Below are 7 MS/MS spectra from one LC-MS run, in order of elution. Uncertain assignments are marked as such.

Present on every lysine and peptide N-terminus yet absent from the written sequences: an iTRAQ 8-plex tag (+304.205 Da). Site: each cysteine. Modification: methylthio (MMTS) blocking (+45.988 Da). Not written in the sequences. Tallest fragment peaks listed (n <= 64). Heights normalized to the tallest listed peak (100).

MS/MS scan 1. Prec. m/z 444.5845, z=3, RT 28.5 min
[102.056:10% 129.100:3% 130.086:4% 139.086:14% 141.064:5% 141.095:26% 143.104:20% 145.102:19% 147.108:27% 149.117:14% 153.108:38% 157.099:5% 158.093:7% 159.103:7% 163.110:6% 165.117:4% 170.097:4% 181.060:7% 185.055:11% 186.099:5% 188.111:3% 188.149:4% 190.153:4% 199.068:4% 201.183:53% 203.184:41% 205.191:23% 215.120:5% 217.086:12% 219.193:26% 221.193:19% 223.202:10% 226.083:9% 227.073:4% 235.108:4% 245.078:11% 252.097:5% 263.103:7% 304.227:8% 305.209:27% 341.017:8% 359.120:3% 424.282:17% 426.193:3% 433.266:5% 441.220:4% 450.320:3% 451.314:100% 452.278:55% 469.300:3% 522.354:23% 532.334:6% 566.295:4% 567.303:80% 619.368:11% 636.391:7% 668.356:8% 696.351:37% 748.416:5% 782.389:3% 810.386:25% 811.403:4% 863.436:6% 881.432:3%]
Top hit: unknown

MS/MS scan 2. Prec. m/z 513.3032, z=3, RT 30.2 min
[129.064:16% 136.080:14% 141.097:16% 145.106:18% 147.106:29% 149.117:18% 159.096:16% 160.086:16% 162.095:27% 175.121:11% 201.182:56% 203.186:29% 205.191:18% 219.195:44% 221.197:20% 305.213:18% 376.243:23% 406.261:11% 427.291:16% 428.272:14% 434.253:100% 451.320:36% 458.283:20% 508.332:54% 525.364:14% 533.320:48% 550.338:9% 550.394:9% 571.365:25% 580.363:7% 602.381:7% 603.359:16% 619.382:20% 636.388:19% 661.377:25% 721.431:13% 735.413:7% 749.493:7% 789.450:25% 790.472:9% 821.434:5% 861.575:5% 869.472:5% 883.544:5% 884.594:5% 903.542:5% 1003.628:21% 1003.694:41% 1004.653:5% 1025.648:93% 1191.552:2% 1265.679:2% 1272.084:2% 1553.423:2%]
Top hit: EVQQLQGK - 85%
PTMs: only the fixed ones | Precursor error: -13.5 ppm | Explained intensity: 33%
Fragment ions: 451.320 is y1, 508.332 is y2, 636.388 is y3, 749.493 is y4, 434.253 is b1, 533.320 is b2, 661.377 is b3, 789.450 is b4, 619.382 is y3-NH3, 406.261 is a1, 305.213 is whole tag

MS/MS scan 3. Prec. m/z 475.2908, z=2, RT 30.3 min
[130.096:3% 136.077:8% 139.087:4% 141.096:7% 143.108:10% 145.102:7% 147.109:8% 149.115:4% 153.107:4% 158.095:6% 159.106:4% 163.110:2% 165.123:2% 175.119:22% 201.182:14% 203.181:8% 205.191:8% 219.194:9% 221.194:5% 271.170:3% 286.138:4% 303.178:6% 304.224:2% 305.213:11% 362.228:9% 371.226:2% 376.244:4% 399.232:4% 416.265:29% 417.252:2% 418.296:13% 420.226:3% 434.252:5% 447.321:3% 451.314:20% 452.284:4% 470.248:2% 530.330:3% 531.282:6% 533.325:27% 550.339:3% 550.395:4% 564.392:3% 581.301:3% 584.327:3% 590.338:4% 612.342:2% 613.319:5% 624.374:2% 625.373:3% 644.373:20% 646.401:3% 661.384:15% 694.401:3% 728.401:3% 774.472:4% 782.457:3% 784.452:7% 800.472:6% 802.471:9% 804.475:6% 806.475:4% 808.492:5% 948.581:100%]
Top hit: no reliable match

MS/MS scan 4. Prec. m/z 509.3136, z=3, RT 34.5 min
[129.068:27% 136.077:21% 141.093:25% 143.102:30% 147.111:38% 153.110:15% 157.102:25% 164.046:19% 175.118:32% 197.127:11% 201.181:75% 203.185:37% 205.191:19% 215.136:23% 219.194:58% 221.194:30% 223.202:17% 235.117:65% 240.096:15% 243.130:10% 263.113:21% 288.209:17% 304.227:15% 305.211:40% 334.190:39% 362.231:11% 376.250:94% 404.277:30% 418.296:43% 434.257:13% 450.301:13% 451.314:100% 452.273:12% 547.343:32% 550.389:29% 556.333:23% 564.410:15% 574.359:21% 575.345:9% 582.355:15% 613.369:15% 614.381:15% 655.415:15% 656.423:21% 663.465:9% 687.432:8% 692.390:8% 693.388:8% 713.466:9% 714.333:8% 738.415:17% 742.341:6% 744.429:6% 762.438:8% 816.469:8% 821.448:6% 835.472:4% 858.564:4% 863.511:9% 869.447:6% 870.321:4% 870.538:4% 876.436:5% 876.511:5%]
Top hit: no peptide assigned

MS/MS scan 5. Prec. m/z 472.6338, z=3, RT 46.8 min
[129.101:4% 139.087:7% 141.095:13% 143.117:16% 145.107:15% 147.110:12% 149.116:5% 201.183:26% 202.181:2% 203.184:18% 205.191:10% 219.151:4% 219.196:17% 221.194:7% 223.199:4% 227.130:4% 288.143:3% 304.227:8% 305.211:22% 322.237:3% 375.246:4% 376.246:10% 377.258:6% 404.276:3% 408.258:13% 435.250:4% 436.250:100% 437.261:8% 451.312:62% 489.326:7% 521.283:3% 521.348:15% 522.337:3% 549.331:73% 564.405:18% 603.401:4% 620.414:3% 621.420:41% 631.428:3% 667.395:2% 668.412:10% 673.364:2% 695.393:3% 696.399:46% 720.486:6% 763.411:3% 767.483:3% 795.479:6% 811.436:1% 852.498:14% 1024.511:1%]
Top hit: MIFVGIK - 99%
PTMs: only the fixed ones | Precursor error: -2.5 ppm | Explained intensity: 63%
Fragment ions: 451.312 is y1, 564.405 is y2, 621.420 is y3, 720.486 is y4, 436.250 is b1, 549.331 is b2, 696.399 is b3, 795.479 is b4, 852.498 is b5, 408.258 is a1, 521.348 is a2, 668.412 is a3, 305.211 is whole tag

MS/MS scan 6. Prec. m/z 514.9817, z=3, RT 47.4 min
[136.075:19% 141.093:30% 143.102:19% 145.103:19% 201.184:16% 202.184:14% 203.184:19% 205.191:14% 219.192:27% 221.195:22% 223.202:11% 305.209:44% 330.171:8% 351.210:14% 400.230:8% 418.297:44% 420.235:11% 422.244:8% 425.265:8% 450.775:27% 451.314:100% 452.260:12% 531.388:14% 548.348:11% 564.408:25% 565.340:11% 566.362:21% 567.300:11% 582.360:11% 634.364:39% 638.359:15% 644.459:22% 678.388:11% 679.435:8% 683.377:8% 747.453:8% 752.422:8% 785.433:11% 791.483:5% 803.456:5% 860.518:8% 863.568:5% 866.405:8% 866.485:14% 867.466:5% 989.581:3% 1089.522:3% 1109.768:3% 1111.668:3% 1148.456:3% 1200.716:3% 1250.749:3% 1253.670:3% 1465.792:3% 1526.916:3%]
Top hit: no peptide assigned

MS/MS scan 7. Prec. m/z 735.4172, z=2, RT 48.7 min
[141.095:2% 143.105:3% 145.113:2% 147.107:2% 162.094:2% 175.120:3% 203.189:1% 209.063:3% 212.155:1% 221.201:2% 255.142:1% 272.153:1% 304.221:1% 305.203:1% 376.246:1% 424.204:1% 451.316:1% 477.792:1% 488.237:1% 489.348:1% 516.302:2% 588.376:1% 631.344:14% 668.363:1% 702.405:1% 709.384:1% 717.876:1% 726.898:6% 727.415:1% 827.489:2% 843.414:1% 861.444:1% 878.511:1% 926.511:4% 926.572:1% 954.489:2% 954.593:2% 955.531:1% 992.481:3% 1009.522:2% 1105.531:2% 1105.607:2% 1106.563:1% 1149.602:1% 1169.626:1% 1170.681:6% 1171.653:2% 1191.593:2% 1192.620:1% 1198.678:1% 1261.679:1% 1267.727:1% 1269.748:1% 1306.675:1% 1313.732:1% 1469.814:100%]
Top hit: no confident match

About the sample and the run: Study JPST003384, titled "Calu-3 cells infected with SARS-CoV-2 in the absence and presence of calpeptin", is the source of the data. The sample material stems from Homo sapiens. Cell lysate proteins digested and fractionated (apparently cation exchange, CEX fractions); 85 min LC gradient on a TripleTOF 5600. Conditions of this sample: strain: Calu-3; material: cells. Digestion of the proteins employed trypsin. For these measurements the instrument was TripleTOF 5600.